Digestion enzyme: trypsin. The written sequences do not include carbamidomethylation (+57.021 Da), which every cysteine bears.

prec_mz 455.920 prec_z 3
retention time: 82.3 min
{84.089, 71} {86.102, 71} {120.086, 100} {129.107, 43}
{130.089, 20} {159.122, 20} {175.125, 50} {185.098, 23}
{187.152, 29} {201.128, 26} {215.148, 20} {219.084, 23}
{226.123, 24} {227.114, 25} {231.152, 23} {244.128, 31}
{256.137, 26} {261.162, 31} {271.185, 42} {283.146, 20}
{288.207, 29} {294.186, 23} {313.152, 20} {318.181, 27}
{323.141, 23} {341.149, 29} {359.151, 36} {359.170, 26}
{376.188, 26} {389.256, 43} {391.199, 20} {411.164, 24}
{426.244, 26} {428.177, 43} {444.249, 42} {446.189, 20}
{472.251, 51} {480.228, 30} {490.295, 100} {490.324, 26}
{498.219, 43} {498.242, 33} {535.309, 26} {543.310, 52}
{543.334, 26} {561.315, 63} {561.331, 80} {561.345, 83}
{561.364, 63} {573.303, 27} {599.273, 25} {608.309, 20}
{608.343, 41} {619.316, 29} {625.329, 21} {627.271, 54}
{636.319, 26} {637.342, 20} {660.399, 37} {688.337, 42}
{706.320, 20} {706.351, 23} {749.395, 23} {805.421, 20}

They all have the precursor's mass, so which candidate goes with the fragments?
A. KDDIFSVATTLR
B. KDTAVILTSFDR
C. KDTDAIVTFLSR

The peptide is KDDIFSVATTLR (A). Matching the b and y ions to the spectrum gives 12 for A, 5 for B and 3 for C.

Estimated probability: 99%
Ion assignments: y1+ (175.125); y2+ (288.207); y3+ (389.256); y4+ (490.295); y5+ (561.331); y6+ (660.399); b2+ (244.128); b3+ (359.151); b4+ (472.251); b5+ (619.316); b6+ (706.351); b7+ (805.421); y2-NH3+ (271.185); y5-H2O+ (543.334); b2-H2O+ (226.123); b2-NH3+ (227.114); b3-H2O+ (341.149); b6-H2O+ (688.337); b9-H2O++ (480.228); a4+ (444.249); internal-DIF (376.188)